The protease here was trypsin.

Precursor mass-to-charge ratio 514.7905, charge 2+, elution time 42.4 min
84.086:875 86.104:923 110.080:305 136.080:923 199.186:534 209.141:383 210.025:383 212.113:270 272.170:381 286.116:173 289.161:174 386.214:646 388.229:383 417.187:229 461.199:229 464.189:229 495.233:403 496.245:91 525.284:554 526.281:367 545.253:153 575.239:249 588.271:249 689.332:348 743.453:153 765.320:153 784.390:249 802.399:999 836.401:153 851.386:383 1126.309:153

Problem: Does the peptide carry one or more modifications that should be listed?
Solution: None.

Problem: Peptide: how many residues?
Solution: Residues: 9.

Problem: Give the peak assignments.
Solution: 272.170: y2, 386.214: y3, 588.271: y5, 689.332: y6, 802.399: y7, 784.390: y7-H2O

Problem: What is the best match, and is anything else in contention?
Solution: IILTSDNPR (99%)